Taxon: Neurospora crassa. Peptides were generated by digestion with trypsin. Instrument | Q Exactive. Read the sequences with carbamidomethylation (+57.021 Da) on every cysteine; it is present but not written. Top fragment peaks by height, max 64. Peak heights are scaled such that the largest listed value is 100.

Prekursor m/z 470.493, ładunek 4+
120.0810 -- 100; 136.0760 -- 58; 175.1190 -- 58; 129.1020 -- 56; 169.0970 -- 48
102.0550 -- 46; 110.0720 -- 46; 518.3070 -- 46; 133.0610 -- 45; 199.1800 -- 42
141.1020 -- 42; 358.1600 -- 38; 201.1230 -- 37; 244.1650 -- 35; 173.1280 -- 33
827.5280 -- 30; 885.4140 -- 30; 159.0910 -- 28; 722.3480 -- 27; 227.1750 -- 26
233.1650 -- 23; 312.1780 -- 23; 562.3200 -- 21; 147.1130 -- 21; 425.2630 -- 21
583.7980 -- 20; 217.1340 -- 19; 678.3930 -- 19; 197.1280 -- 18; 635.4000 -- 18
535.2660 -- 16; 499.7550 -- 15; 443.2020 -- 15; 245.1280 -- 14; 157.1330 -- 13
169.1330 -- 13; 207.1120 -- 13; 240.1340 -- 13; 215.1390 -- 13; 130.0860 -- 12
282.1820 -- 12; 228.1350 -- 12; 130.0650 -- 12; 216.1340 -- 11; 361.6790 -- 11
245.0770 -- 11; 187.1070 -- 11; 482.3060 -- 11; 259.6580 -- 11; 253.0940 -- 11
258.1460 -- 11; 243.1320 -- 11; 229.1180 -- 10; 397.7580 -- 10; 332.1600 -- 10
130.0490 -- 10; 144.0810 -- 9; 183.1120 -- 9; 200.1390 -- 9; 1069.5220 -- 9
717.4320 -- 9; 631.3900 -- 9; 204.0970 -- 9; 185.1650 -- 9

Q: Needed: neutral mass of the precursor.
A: 1877.943 Da, from (m/z − 1.00728) × 4.

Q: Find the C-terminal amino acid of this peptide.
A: R, that is, arginine.

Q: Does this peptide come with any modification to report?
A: No reportable modification.

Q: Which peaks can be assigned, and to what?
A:
* 175.12 = y1
* 312.18 = y2
* 425.26 = y3
* 562.32 = y4
* 722.35 = y5
* 361.68 = y5²⁺
* 885.41 = y6
* 499.76 = y7²⁺
* 535.27 = y8²⁺
* 583.80 = y9²⁺
* 227.18 = b2
* 199.18 = a2
* 282.18 = int PAL
* 358.16 = int LED
* 102.06 = imm. E
* 110.07 = imm. H
* 136.08 = imm. Y

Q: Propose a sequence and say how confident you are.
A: ILEDLEPALYCHLHR (99%)

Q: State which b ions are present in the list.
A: b2.

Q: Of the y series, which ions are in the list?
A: y1, y2, y3, y4, y5, y6, y7, y8 and y9.